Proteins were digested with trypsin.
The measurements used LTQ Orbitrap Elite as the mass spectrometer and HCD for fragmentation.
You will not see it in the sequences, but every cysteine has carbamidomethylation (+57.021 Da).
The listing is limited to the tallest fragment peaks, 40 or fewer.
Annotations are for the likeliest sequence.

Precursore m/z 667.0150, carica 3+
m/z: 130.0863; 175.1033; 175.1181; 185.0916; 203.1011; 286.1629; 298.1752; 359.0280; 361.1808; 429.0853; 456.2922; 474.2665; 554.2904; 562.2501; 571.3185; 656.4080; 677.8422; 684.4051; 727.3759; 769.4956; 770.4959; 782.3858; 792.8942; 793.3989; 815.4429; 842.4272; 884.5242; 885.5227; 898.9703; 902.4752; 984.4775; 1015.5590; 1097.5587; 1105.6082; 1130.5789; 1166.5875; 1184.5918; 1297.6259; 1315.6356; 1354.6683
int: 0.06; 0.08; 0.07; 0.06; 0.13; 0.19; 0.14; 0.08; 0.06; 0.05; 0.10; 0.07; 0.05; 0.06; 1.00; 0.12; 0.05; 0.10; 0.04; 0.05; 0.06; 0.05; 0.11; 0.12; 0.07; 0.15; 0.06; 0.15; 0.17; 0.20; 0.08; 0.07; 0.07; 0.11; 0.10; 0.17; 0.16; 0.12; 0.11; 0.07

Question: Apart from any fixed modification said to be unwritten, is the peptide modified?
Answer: No reportable modification.

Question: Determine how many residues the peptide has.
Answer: The peptide is 18 residues long.

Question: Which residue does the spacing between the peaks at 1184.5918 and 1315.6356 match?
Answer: gap=131.0438; residue=methionine (M); residue mass=131.0405

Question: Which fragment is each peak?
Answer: 571.32 = y5 | 902.48 = y8 | 286.16 = y5(2+) | 1166.59 = b11-H2O | 898.97 = y16(2+) | 1184.59 = b11 | 842.43 = y15(2+) | 298.18 = b3-H2O | 203.10 = b2 | 1297.63 = b12-H2O | 793.40 = y14(2+)+i | 1315.64 = b12 | 792.89 = y14(2+) | 1130.58 = y10 | 684.41 = y6 | 984.48 = b9 | 1015.56 = y9 | 815.44 = y7 | 175.12 = y1 | 474.27 = y4 | 1097.56 = b10 | 1354.67 = y12 | 361.18 = y3 | 185.09 = b2-H2O | 677.84 = y12(2+) | 554.29 = y5-NH3 | 727.38 = y13(2+)

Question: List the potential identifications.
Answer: TTIVMVSHDISMIPLADR (0.99)

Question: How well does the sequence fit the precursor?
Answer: The error is -2.3 ppm relative to the theoretical m/z of 667.0165.

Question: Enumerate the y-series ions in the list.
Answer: y1, y3, y4, y5, y6, y7, y8, y9, y10, y12, y13, y14, y15 and y16.

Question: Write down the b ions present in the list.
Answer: b2, b9, b10, b11 and b12.